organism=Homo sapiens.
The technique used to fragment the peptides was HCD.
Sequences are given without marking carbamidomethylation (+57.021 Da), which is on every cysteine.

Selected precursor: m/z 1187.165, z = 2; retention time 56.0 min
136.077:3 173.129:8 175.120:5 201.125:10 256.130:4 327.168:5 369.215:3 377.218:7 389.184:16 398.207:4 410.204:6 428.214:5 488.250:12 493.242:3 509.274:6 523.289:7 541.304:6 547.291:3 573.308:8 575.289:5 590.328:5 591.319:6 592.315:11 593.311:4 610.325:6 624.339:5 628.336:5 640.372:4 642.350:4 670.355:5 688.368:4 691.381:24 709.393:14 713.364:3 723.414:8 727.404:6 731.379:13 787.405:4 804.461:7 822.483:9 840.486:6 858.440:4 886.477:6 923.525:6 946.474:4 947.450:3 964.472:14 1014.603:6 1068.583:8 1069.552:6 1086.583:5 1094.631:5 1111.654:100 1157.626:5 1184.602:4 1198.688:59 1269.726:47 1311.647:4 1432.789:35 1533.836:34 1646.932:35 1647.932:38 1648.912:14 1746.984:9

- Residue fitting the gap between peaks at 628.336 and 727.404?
  The two peaks differ by 99.068; this matches valine (V), residue mass 99.068.

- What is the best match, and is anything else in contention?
  TVVGPSSVLTYASPPLITNVTTR (99%)

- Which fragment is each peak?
  Imm-Y = 136.077 | a2 = 173.129 | y1 = 175.120 | b2 = 201.125 | internal ASP = 256.130 | y3 = 377.218 | b6-H2O = 523.289 | b6 = 541.304 | y5-NH3 = 573.308 | y5 = 590.328 | b7-H2O = 610.325 | b7 = 628.336 | y6 = 691.381 | b8-H2O = 709.393 | b8 = 727.404 | y7 = 804.461 | b9-H2O = 822.483 | b9 = 840.486 | b10-H2O = 923.525 | y9 = 1014.603 | b11-H2O = 1086.583 | y10-NH3 = 1094.631 | y10 = 1111.654 | b12-H2O = 1157.626 | y11 = 1198.688 | y12 = 1269.726 | y13 = 1432.789 | y14 = 1533.836 | y15 = 1646.932 | y15 iso1 = 1647.932

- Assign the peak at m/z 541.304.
  Assignment for m/z 541.304: b6, i.e. the first 6 residues (TVVGPS), charge 1+.